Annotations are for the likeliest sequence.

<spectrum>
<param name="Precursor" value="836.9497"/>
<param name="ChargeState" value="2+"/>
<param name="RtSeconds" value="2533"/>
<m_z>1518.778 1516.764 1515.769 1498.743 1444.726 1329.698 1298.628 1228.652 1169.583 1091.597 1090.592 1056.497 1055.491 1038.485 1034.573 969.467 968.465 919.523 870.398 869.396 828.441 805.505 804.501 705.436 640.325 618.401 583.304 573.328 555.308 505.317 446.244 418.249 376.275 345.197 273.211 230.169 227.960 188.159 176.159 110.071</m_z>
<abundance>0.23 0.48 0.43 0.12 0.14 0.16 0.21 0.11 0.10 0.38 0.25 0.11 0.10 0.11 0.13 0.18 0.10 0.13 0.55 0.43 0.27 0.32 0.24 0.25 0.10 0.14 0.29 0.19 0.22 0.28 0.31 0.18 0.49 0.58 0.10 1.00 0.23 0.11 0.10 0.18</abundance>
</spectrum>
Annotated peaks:
ion	m/z
immonium H	110.071
whole tag	230.169
b1	345.197
y1	376.275
a2	418.249
b2	446.244
y2	505.317
a3	555.308
b3	583.304
y3	618.401
b4	640.325
y4	705.436
y5	804.501
prec-NH3++	828.441
b6	869.396
y6	919.523
b7	968.465
b8	1055.491
b8 isotope	1056.497
y8	1090.592
Putative IDs:
* (tmt)-DTHGNDVSLEK(tmt) [very strong, 99%]
Error: +0.9 ppm | Intensity explained: 56% | Bond coverage: 10 of 10 | Precursor neutral mass: 1671.885 Da

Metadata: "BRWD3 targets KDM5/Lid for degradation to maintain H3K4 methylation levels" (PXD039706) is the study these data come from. Sample source (organism): Drosophila melanogaster. Sample details: material: embryos; time: 18-24 h after egg laying; extract: anti-HA immunoprecipitation; mixed conditions: BRWD3-HA IP and Oregon-R control IP, 3 replicates each. The digest was prepared with trypsin. Acquisition details: instrument Orbitrap Fusion, fragmentation HCD.